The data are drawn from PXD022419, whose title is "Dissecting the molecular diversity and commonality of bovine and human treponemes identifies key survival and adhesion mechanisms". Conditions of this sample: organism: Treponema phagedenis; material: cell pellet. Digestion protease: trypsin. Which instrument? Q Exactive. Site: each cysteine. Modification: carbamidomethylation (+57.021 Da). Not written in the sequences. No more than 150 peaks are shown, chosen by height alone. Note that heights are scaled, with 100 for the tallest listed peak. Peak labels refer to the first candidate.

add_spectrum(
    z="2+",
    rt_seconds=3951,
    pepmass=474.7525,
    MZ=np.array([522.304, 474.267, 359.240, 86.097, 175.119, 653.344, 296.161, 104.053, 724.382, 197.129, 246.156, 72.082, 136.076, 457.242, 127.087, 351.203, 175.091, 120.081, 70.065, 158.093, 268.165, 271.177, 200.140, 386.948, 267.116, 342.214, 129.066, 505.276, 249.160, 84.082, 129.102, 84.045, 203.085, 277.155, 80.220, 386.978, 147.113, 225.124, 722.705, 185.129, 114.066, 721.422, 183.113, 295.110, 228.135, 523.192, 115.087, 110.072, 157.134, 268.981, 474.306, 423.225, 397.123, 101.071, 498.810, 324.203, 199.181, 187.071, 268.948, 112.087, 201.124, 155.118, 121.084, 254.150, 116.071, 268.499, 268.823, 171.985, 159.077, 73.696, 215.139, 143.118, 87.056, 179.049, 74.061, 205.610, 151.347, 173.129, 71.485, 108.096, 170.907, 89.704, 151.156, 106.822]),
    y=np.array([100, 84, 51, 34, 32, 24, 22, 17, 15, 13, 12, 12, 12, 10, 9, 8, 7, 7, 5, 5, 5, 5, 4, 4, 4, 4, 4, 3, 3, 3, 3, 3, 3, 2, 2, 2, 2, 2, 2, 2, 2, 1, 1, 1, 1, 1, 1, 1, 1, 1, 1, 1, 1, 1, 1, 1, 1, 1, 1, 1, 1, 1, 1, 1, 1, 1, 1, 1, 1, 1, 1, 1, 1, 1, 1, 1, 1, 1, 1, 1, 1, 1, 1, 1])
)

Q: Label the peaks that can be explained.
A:
* 175.119 = y1 +R
* 246.156 = y2 +A
* 359.240 = y3 +L
* 522.304 = y4 +Y
* 653.344 = y5 +M
* 724.382 = y6 +A
* 225.124 = b2 +(-17.03)-QI
* 296.161 = b3 +A
* 158.093 = y1-NH3
* 342.214 = y3-NH3
* 505.276 = y4-NH3
* 84.045 = a1
* 197.129 = a2
* 268.165 = a3
* 157.134 = internal IA-CO
* 175.091 = internal AM-CO
* 185.129 = internal IA
* 203.085 = internal AM
* 249.160 = internal YL-CO
* 267.116 = internal MY-CO
* 277.155 = internal YL
* 295.110 = internal MY
* 86.097 = imm L/I
* 101.071 = imm Q
* 104.053 = imm M
* 112.087 = imm R-NH3
* 136.076 = imm Y

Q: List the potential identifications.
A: (-17.03)-QIAMYLAR (99%)

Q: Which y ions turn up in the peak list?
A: y1, y2, y3, y4, y5 and y6.

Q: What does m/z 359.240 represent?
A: That peak, m/z 359.240, is y3: the last 3 residues (LAR), charge 1+.

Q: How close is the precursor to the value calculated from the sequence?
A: Theory gives m/z 474.7522; the error is then +0.6 ppm.

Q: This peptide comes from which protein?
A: Chromosomal replication initiator protein DnaA (dnaA, A0A0B7GSL8, Treponema phagedenis), residues 403 to 410.